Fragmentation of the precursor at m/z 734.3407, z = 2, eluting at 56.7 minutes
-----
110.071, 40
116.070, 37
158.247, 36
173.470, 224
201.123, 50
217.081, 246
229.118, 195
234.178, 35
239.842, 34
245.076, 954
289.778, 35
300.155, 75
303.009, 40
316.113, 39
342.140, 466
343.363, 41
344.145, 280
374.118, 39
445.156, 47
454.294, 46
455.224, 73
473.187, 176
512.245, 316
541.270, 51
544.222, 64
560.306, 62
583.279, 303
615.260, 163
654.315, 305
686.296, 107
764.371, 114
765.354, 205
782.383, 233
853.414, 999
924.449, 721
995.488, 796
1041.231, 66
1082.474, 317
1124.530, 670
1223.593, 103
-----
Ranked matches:
#1 DEVEAAAQAAGIHDA, 99%
Modifications: none; Chemical formula: C60H94N18O25; Theoretical neutral mass: 1466.6638 Da; Error: +2.1 ppm; Intensity explained: 87%; Bonds covered: 11 of 14; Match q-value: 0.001; Taxon: Homo sapiens; Precursor neutral mass: 1466.667 Da; Residues the ladder does not order: D1-E2, H13-A15
Assigned peaks: 342.14 y3 | 455.22 y4 | 512.25 y5 | 583.28 y6 | 654.32 y7 | 782.38 y8 | 853.41 y9 | 924.45 y10 | 995.49 y11 | 1124.53 y12 | 1223.59 y13 | 245.08 b2 | 344.15 b3 | 473.19 b4 | 544.22 b5 | 615.26 b6 | 686.30 b7 | 764.37 y8-H2O | 765.35 y8-NH3 | 217.08 a2 | 201.12 int. EV-CO | 229.12 int. EV | 300.16 int. VEA | 110.07 imm(H)

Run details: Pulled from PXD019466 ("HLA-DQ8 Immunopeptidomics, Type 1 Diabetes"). The material is from Homo sapiens. Proteolytic digestion was not part of the sample preparation. Spectra from Orbitrap Fusion.